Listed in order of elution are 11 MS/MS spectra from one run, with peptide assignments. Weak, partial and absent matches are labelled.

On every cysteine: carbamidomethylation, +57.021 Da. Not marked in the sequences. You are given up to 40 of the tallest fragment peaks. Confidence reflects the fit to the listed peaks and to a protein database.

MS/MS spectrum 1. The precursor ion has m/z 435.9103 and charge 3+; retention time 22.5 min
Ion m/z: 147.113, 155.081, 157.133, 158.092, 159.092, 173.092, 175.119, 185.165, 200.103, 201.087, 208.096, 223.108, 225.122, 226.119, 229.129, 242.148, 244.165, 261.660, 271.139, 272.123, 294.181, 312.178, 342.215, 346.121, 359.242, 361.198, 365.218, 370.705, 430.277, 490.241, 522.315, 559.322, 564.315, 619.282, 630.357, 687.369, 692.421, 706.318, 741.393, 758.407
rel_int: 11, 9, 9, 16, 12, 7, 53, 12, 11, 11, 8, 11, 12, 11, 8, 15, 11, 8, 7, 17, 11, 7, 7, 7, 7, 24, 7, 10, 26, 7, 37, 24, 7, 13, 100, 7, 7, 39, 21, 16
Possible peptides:
1. VLDKNTAAQAFK | 65%
Annotation: 147.113 (y1), 185.165 (a2), 294.181 (y2), 365.218 (y3), 564.315 (y5)

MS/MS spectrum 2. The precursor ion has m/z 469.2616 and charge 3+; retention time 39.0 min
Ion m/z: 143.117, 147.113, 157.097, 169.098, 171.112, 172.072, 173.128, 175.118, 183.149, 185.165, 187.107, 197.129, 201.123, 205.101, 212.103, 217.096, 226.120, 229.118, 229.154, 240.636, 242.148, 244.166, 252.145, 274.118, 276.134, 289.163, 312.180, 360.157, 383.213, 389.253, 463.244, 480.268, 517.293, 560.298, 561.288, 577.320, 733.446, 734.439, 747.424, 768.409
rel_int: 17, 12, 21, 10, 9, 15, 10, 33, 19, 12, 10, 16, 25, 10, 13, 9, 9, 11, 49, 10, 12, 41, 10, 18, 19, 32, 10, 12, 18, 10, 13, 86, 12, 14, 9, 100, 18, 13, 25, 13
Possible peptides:
1. GNFQLVGIPPAHR | 99%
Taxon: Madurella mycetomatis
Annotation: 143.117 (internal GI-28), 157.097 (internal VG), 169.098 (internal PA), 171.112 (internal GI), 172.072 (b2), 175.118 (y1), 240.636 (y4^2), 242.148 (internal QL), 276.134 (internal FQ), 289.163 (y5^2), 312.180 (y2), 383.213 (y3), 463.244 (y4-17), 480.268 (y4), 560.298 (y5-17), 577.320 (y5), 747.424 (y7)

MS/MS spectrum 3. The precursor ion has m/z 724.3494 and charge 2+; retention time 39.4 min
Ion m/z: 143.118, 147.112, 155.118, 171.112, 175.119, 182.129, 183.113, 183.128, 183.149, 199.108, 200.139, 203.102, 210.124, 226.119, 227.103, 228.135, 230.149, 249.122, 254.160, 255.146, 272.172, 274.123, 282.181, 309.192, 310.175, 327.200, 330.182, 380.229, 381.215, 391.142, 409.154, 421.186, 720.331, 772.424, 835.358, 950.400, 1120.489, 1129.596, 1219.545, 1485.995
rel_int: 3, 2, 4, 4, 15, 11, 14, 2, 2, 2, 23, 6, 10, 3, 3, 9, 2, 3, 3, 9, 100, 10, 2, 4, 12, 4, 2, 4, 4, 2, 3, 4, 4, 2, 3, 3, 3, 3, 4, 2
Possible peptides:
1. QVVAVDDEGFDPR at M+1 | 99%
Taxon: Madurella mycetomatis
Annotation: 143.118 (internal VA-28), 171.112 (internal VA), 175.119 (y1), 200.139 (a2), 210.124 (b2-18), 228.135 (b2), 254.160 (y2-18), 255.146 (y2-17), 272.172 (y2), 309.192 (b3-18), 310.175 (b3-17), 327.200 (b3), 380.229 (b4-18), 381.215 (b4-17), 720.331 (y6), 835.358 (y7), 1120.489 (y10)

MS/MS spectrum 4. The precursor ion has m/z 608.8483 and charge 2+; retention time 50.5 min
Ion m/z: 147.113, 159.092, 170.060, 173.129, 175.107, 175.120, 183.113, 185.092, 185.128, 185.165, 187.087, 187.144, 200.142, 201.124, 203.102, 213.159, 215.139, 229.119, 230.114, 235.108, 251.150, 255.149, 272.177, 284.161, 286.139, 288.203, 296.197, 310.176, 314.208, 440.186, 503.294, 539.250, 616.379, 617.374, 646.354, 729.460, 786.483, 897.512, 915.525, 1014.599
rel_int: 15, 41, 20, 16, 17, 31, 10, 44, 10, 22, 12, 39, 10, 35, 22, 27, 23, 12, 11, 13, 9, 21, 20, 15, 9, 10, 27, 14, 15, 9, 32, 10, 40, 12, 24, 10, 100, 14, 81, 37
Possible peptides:
1. TTVEGLLTQVR | 99%
Taxon: Madurella mycetomatis
Annotation: 173.129 (internal TV-28), 175.107 (a2), 175.120 (y1), 183.113 (internal TV-18), 185.092 (b2-18), 187.144 (internal LT-28), 201.124 (internal TV), 203.102 (b2), 215.139 (internal LT), 229.119 (internal VE), 230.114 (internal TQ), 284.161 (b3-18), 286.139 (internal VEG), 503.294 (y4), 616.379 (y5), 729.460 (y6), 786.483 (y7), 897.512 (y8-18), 915.525 (y8), 1014.599 (y9)

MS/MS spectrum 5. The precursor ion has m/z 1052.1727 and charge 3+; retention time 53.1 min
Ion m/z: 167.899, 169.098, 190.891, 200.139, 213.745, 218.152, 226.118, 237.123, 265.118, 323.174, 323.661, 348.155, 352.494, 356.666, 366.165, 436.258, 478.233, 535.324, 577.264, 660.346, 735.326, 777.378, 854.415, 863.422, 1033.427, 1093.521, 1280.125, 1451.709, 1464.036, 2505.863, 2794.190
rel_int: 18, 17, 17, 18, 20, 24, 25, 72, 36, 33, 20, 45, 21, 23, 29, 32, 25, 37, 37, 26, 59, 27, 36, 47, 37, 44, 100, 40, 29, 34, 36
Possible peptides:
1. TYTAGTPPAGLVEGGAQMSGTITEKGEAEMAK at M+1 | 90%
Taxon: Madurella mycetomatis
Annotation: 169.098 (internal PA), 200.139 (y2-18), 218.152 (y2), 226.118 (internal PAG), 237.123 (a2), 265.118 (b2), 323.174 (internal PPAG), 348.155 (b3-18), 366.165 (b3), 436.258 (internal PPAGL), 478.233 (y4), 535.324 (internal PPAGLV), 577.264 (b6-18), 735.326 (y7), 863.422 (y8), 1093.521 (y10), 1280.125 (y26^2), 1451.709 (y14)

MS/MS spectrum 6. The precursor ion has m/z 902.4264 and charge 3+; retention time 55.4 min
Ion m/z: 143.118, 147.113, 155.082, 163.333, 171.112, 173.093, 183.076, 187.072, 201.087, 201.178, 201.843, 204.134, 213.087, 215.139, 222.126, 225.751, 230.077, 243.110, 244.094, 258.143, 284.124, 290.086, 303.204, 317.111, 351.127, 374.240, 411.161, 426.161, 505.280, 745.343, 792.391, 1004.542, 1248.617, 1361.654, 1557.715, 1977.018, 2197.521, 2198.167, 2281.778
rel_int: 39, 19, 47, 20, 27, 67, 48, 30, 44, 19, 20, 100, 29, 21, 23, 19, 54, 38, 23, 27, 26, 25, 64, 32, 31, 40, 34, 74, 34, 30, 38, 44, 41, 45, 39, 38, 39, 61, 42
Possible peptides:
1. EAEGGAGGLGLSNDEVEDEKELMAVGK at M+1 | 90%
Taxon: Madurella mycetomatis
Annotation: 147.113 (y1), 173.093 (a2), 183.076 (b2-18), 201.087 (b2), 204.134 (y2), 243.110 (internal GGAG), 244.094 (internal EGG), 258.143 (internal GLS), 303.204 (y3), 317.111 (internal SND), 374.240 (y4), 426.161 (b5-18), 505.280 (y5), 792.391 (y24^3), 1004.542 (y9), 1248.617 (y11)

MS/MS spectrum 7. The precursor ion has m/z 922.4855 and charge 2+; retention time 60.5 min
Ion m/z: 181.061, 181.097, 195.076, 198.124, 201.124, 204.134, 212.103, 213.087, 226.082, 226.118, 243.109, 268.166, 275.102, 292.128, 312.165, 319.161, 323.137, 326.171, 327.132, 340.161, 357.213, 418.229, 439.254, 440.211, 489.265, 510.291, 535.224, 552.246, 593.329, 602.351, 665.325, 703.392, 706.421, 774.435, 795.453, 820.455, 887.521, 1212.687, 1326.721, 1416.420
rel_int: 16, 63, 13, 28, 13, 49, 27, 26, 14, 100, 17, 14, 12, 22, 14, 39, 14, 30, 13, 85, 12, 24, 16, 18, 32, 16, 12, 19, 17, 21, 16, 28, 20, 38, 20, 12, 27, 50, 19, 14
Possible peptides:
1. YQPQNPDIIATLAVDGK at M+1 | 99%
Taxon: Madurella mycetomatis
Annotation: 204.134 (y2), 275.102 (b2-17), 292.128 (b2), 319.161 (y3), 326.171 (internal PDI), 327.132 (internal NPD), 340.161 (internal PQN), 357.213 (internal ATLA), 418.229 (y4), 439.254 (internal PDII), 440.211 (internal NPDI), 489.265 (y5), 510.291 (internal PDIIA), 602.351 (y6), 665.325 (internal PQNPDI), 703.392 (y7), 774.435 (y8), 887.521 (y9), 1212.687 (y12), 1326.721 (y13)

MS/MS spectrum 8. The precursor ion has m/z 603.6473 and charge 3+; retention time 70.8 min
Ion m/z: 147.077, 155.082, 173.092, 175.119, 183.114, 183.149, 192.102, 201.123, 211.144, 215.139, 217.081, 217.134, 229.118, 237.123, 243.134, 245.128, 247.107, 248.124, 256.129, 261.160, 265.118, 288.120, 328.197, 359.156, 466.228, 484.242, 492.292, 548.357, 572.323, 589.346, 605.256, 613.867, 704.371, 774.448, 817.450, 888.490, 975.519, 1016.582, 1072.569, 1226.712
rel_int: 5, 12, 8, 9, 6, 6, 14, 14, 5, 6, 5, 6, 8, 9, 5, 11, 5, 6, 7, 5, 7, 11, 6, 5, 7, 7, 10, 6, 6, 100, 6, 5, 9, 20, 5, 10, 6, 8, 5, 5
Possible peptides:
1. YTATADLPGTIDPFIGR at M+1 | 99%
Taxon: Madurella mycetomatis
Annotation: 155.082 (internal PG), 173.092 (internal TA), 175.119 (y1), 183.149 (internal LP-28), 201.123 (internal DL-28), 211.144 (internal LP), 215.139 (internal TI), 217.134 (internal PF-28), 229.118 (internal DL), 237.123 (a2), 245.128 (internal PF), 247.107 (b2-18), 256.129 (internal PGT), 261.160 (internal FI), 265.118 (b2), 288.120 (internal TAD), 328.197 (y3-17), 359.156 (internal ATAD), 484.242 (internal PGTID), 492.292 (y4), 572.323 (y5-17), 589.346 (y5), 605.256 (b6-18), 704.371 (y6), 817.450 (y7), 975.519 (y9), 1072.569 (y10)

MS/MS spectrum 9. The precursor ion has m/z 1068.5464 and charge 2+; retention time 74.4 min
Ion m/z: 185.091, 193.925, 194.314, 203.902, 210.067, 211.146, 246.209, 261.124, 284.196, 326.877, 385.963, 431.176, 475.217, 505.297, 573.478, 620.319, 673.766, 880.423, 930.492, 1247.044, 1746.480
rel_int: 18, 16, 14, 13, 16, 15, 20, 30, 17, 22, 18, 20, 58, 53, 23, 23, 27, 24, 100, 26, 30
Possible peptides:
1. GLILETFGMGNAPGGVDGSLTK at M+2 | 60%
Annotation: 284.196 (b3), 505.297 (y5), 620.319 (y6), 930.492 (y10)

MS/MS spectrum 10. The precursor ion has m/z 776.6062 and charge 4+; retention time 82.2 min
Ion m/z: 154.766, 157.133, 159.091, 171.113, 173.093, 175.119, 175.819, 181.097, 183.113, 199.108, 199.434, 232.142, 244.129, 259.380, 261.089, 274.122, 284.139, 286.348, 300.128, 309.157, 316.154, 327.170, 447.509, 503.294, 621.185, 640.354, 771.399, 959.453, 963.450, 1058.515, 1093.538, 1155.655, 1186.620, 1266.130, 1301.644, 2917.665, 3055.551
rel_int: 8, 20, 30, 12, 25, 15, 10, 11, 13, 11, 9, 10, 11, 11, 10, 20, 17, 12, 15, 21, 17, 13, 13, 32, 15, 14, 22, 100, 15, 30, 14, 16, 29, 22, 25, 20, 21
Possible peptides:
1. LCSDPTQMEFWEYLDKVGMMHTGIGR at M+2 | 90%
Taxon: Madurella mycetomatis
Annotation: 159.091 (imm. W), 171.113 (internal GI), 175.119 (y1), 181.097 (internal PT-18), 199.108 (internal PT), 232.142 (y2), 244.129 (internal DK), 261.089 (internal ME), 274.122 (b2), 503.294 (y5), 640.354 (y6), 771.399 (y7), 959.453 (y9), 1058.515 (y10), 1186.620 (y11), 1301.644 (y12)

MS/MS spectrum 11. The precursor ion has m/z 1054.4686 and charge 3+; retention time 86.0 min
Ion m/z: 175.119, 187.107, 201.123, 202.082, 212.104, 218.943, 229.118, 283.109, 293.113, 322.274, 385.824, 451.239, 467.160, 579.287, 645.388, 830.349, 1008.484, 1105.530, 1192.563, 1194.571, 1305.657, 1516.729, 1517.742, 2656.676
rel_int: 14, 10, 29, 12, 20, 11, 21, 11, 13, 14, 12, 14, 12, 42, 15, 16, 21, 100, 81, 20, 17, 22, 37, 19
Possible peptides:
1. DLSGDAGDVYEFVCDPNISPSQVDQFER at M+2 | 90%
Taxon: Madurella mycetomatis
Annotation: 175.119 (y1), 201.123 (a2), 212.104 (internal PN), 229.118 (b2), 293.113 (internal YE), 451.239 (y3), 579.287 (y4), 830.349 (b9), 1008.484 (y8), 1105.530 (y9), 1192.563 (y10), 1305.657 (y11), 1516.729 (y13), 1517.742 (y13 13C)

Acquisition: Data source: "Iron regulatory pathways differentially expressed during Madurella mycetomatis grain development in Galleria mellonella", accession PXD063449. Taxonomy: Madurella mycetomatis. Madurella mycetomatis grain formation was studied in a Galleria mellonella larval infection model by transcriptomics. Conditions of this sample: strain: MM55; material: mycelia; treatment: iron limitation; time: 7 days; medium: iron-deplete yeast nitrogen base with glucose and glutamine, pH 6.5; extract: SDS lysate, FASP tryptic digest. The peptides come from proteins digested with trypsin. The measurements used Q Exactive as the mass spectrometer and HCD for fragmentation.